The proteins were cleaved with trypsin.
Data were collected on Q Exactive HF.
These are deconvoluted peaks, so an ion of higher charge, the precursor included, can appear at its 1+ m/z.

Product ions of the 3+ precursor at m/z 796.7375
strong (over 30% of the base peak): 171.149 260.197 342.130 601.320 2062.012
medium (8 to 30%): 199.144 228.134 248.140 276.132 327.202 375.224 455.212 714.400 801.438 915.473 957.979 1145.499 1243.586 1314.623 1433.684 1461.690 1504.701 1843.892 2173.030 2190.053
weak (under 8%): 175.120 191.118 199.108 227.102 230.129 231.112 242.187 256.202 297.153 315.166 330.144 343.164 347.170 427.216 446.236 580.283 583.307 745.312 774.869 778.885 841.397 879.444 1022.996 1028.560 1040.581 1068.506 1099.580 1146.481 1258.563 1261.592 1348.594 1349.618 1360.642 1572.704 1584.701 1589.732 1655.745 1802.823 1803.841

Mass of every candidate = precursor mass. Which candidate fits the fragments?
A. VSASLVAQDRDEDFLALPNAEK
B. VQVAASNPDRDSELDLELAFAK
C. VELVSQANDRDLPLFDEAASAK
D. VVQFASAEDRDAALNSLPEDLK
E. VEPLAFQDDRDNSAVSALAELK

Which one? D, VVQFASAEDRDAALNSLPEDLK. b and y ions that find a matching peak: 0 for A, 3 for B, 0 for C, 16 for D and 1 for E.

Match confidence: 99%
Labelled peaks: a2 = 171.149 | int(PE-CO) = 199.108 | b2 = 199.144 | int(PE) = 227.102 | int(VQ) = 228.134 | y2-H2O = 242.187 | int(QF-CO) = 248.140 | y2 = 260.197 | int(QF) = 276.132 | int(LNS-H2O) = 297.153 | int(LNS) = 315.166 | b3 = 327.202 | int(PED) = 342.130 | int(QFA) = 347.170 | y3 = 375.224 | int(SLPE) = 427.216 | int(VQFA) = 446.236 | int(LPED) = 455.212 | y5-H2O = 583.307 | y5 = 601.320 | y6 = 714.400 | y14^2+ = 778.885 | y7 = 801.438 | y8 = 915.473 | y18^2+ = 957.979 | y19-NH3^2+ = 1022.996 | y9 = 1028.560 | y10 = 1099.580 | b13 = 1360.642 | y17 = 1843.892 | y19 = 2062.012 | y20-NH3 = 2173.030 | y20 = 2190.053